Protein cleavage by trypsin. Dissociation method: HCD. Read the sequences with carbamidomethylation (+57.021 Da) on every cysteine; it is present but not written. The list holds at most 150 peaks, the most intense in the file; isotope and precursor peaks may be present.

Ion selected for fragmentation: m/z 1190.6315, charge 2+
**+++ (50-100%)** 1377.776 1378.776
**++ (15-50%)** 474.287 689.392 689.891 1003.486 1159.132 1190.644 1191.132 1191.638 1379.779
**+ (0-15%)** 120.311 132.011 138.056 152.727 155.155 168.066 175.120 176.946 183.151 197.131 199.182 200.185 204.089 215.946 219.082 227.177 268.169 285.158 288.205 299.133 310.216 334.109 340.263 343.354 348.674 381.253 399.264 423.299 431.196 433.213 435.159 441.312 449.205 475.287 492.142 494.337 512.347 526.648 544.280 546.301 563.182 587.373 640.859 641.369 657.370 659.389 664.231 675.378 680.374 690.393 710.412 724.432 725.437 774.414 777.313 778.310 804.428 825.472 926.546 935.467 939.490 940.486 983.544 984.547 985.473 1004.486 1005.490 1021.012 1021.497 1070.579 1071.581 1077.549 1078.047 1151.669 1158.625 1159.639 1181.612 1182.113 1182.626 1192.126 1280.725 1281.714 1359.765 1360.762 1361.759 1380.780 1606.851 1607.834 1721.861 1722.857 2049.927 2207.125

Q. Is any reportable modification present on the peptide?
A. Yes, the peptide bears oxidation on M6.

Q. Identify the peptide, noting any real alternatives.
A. LILTAM[Oxidation]DGGDPPLSGTTHIWIR, probability 99%

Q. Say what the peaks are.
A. 175.120 -> y1 +R | 288.205 -> y2 +I | 474.287 -> y3 +W | 587.373 -> y4 +I | 724.432 -> y5 +H | 825.472 -> y6 +T | 983.544 -> y8 +GT | 1070.579 -> y9 +S | 1280.725 -> y11 +PL | 640.859 -> y11(2+) | 1377.776 -> y12 +P | 689.392 -> y12(2+) | 1606.851 -> y15 +GGD | 1721.861 -> y16 +D | 1021.012 -> y19(2+) +TAM[Oxidation] | 1077.549 -> y20(2+) +L | 227.177 -> b2 +LI | 340.263 -> b3 +L | 441.312 -> b4 +T | 512.347 -> b5 +A | 659.389 -> b6 +M[Oxidation] | 774.414 -> b7 +D | 1003.486 -> b10 +GGD | 1359.765 -> y12-18 | 1360.762 -> y12-17 | 423.299 -> b4-18 | 494.337 -> b5-18 | 641.369 -> b6-18 | 710.412 -> b7-64 | 939.490 -> b10-64 | 985.473 -> b10-18 | 199.182 -> a2 | 1158.625 -> precursor-64(2+) | 1181.612 -> precursor-18(2+) | 219.082 -> internal-AM[Oxidation] | 334.109 -> internal-AM[Oxidation]D | 399.264 -> internal-ILTA | 433.213 -> internal-LTAM[Oxidation] | 435.159 -> internal-TAM[Oxidation]D | 200.185 -> a2 iso1 | 475.287 -> y3 iso1 | 689.891 -> y12(2+) iso1 | 690.393 -> y12(2+) iso2 | 725.437 -> y5 iso1 | 940.486 -> b10-64 iso1 | 984.547 -> y8 iso1 | 1004.486 -> b10 iso1 | 1005.490 -> b10 iso2 | 1071.581 -> y9 iso1 | 1078.047 -> y20(2+) iso1 | 1159.132 -> precursor-64(2+) iso1 | 1159.639 -> precursor-64(2+) iso2 | 1182.113 -> precursor-18(2+) iso1 | 1361.759 -> y12-17 iso1 | 1378.776 -> y12 iso1 | 1379.779 -> y12 iso2 | 1380.780 -> y12 iso3 | 1722.857 -> y16 iso1

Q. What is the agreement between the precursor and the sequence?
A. The deviation from the calculated m/z of 1190.6201 is +9.6 ppm.

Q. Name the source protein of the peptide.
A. Protocadherin gamma-B1 (PCDHGB1, Q9Y5G3), residues 207 to 228.